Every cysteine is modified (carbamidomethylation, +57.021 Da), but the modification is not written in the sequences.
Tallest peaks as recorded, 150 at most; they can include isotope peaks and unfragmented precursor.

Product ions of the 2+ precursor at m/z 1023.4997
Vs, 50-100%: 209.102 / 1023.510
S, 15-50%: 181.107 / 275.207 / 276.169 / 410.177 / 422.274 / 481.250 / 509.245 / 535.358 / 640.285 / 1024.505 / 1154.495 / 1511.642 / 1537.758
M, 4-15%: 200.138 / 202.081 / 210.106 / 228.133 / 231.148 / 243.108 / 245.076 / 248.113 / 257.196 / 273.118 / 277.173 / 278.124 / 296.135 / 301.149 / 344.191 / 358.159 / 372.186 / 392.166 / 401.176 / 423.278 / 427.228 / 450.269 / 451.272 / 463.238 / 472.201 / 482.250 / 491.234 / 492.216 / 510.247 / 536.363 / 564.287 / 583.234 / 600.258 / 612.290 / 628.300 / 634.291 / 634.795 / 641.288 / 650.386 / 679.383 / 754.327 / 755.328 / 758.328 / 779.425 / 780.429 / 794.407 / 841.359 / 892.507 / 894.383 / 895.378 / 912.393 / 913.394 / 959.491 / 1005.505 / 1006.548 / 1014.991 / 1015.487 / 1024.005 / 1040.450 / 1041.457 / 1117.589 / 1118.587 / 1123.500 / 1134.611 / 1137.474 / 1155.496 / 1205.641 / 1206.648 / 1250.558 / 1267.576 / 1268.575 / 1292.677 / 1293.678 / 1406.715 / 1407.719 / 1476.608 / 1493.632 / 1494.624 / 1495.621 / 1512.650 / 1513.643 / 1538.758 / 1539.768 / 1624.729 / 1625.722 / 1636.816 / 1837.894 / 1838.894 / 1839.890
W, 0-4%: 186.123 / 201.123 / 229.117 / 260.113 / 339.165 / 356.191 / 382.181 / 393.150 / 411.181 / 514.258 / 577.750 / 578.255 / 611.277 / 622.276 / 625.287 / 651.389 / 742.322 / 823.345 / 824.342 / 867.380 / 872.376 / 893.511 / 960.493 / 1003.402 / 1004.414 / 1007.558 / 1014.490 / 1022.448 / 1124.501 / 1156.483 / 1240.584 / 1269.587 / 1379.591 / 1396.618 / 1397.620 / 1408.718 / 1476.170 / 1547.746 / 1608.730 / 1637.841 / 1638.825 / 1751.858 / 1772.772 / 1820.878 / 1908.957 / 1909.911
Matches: {"HASNVMNSAQNIEDIFKK": "99%"}
Mods: none | Theoretical neutral mass: 2045.0000 Da | Mass error: -7.4 ppm | Bonds covered: 16 of 17 | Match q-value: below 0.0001 | Source protein: Aldehyde dehydrogenase (Fjoh_4244, A5FC19) | Location: 154-171 | Taxon: Flavobacterium johnsoniae | Measured neutral mass: 2044.985 Da
Identified fragments:
* 209.102 = b2
* 509.245 = b5
* 181.107 = a2
* 276.169 = int FK
* 422.274 = y3
* 275.207 = y2
* 410.177 = b4
* 1511.642 = b14
* 481.250 = a5
* 1537.758 = y13
* 1154.495 = b11
* 535.358 = y4
* 640.285 = b6
* 1538.758 = y13 iso1
* 1512.650 = b14 iso1
* 1406.715 = y12
* 650.386 = y5
* 1040.450 = b10
* 1155.496 = b11 iso1
* 779.425 = y6
* 754.327 = b7
* 296.135 = b3
* 1292.677 = y11
* 1006.548 = y8
* 1494.624 = b14-NH3
* 210.106 = b2 iso1
* 1513.643 = b14 iso2
* 1838.894 = y16 iso1
* 841.359 = b8
* 912.393 = b9
* 894.383 = b9-H2O
* 392.166 = b4-H2O
* 510.247 = b5 iso1
* 1837.894 = y16
* 1293.678 = y11 iso1
* 1407.719 = y12 iso1
* 358.159 = int IED
* 1041.457 = b10 iso1
* 1267.576 = b12
* 641.288 = b6 iso1
* 780.429 = y6 iso1
* 612.290 = a6
* 1205.641 = y10
* 301.149 = int SNV
* 491.234 = b5-H2O
* 895.378 = b9-H2O iso1
* 1015.487 = precursor-NH3++ iso1
* 245.076 = int ED
* 1268.575 = b12 iso1
* 1014.991 = precursor-NH3++
* 755.328 = b7 iso1
* 401.176 = int NSAQ
* 472.201 = int NIED
* 273.118 = int ASN
* 228.133 = int NI
* 1118.587 = y9-NH3 iso1
* 423.278 = y3 iso1
* 1495.621 = b14-NH3 iso1
* 202.081 = int SN
* 200.138 = int NI-CO
* 372.186 = int ASNV
* 1839.890 = y16 iso2
* 1137.474 = b11-NH3
* 492.216 = b5-NH3
* 1636.816 = y14
* 1625.722 = b15 iso1
* 257.196 = y2-H2O
* 1624.729 = b15
* 278.124 = b3-H2O
* 1134.611 = y9
* 243.108 = int QN
* 913.394 = b9 iso1
* 1206.648 = y10 iso1
* 1117.589 = y9-NH3
* 277.173 = int FK iso1
* 1539.768 = y13 iso2
* 634.291 = b12++
* 892.507 = y7
* 634.795 = b12++ iso1
* 536.363 = y4 iso1
* 1250.558 = b12-NH3
* 482.250 = a5 iso1
* 1493.632 = b14-H2O
* 427.228 = int AQNI
* 1820.878 = y16-NH3
* 1007.558 = y8 iso1
* 1397.620 = b13 iso1
* 1014.490 = precursor-H2O++
* 393.150 = b4-NH3
* 1379.591 = b13-NH3
* 893.511 = y7 iso1
* 411.181 = b4 iso1
* 824.342 = b8-H2O iso1
* 651.389 = y5 iso1
* 823.345 = b8-H2O
* 1908.957 = y17
* 577.750 = b11++
* 201.123 = int DI-CO
* 382.181 = a4
* 1408.718 = y12 iso2
* 622.276 = b6-H2O
* 229.117 = int DI
* 356.191 = int QNI
* 1269.587 = b12 iso2
* 625.287 = b12-H2O++
* 1396.618 = b13
* 578.255 = b11++ iso1

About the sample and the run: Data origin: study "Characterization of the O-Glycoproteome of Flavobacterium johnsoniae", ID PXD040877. Source organism: Flavobacterium johnsoniae UW101. Recorded for this sample: strain: UW101; material: soluble fraction; extract: SDS-PAGE gel bands, trypsin digest. The enzyme used for digestion was trypsin. Mass spectrometer used: Orbitrap Fusion Lumos.